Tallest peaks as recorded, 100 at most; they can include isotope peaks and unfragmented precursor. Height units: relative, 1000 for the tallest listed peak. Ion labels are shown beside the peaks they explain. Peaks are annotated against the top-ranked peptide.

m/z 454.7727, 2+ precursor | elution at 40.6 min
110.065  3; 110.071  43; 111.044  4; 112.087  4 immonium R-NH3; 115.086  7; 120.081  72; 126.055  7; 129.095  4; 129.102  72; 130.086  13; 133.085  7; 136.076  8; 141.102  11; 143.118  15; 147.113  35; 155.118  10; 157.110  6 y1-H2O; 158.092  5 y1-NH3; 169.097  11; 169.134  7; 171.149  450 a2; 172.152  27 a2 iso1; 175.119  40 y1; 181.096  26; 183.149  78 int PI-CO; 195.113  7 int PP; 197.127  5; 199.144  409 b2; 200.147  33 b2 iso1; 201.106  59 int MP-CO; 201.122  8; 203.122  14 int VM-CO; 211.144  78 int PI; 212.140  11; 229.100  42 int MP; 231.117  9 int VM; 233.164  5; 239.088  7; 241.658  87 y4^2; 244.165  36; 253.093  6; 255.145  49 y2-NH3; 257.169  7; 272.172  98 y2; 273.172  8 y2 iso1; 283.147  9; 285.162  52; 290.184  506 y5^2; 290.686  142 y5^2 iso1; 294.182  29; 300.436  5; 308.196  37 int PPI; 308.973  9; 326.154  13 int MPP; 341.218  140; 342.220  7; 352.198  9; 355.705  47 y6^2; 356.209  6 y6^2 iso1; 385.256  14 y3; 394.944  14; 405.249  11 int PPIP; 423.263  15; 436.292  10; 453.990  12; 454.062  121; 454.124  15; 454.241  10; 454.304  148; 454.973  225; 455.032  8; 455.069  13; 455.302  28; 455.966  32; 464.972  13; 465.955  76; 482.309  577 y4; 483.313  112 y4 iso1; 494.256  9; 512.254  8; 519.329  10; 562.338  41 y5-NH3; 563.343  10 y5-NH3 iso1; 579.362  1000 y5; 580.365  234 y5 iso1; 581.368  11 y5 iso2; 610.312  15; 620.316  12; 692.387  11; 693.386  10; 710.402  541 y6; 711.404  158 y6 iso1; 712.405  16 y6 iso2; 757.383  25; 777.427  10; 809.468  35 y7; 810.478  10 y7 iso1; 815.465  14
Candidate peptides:
#1 VVMPPIPR (99%)
Modifications: none
Monoisotopic mass: 907.5313 Da
Bond coverage: 7 of 7
Source protein: Protein FAM78B (FAM78B, Q5VT40)
Organism: Homo sapiens

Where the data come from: The sample under study is from Homo sapiens. The sample was digested using trypsin. Frag. method: HCD.